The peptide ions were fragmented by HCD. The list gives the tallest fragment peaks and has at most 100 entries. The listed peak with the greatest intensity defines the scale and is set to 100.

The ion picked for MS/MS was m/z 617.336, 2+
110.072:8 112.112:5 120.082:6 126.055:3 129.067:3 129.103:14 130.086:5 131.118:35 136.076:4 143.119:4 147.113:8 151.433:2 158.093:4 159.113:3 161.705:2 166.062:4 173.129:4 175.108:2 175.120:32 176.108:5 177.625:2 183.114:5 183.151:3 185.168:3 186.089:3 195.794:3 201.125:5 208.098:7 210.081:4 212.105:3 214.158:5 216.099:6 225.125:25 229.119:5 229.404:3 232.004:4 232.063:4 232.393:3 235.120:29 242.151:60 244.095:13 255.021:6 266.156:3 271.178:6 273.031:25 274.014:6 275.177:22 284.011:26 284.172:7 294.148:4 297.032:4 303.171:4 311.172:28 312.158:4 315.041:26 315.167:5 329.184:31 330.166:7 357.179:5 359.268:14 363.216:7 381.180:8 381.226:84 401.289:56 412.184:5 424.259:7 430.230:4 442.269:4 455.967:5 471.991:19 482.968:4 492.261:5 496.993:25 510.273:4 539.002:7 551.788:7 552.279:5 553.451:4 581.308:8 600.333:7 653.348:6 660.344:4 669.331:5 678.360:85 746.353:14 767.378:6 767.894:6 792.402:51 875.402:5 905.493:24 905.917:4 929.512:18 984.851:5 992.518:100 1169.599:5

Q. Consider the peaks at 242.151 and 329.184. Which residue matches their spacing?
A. The two peaks differ by 87.033; this matches serine (S), residue mass 87.032.

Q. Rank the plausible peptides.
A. LQSINPAEPHK, probability 0.99

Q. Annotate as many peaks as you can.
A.
110.072 → Imm-H
129.103 → y1-H2O
130.086 → y1-NH3
147.113 → y1
173.129 → SI-CO internal
183.114 → SI-H2O internal
201.125 → SI internal
212.105 → NP internal
214.158 → a2
216.099 → QS internal
225.125 → b2-NH3
235.120 → PH internal
242.151 → b2
284.172 → y2
311.172 → b3-H2O
312.158 → b3-NH3
315.167 → SIN internal
329.184 → b3
363.216 → y3-H2O
381.226 → y3
412.184 → NPAE internal
424.259 → b4-H2O
442.269 → b4
492.261 → y4-H2O
510.273 → y4
551.788 → y10-H2O 2+
552.279 → y10-NH3 2+
581.308 → y5
660.344 → y6-H2O
678.360 → y6
792.402 → y7
905.493 → y8
992.518 → y9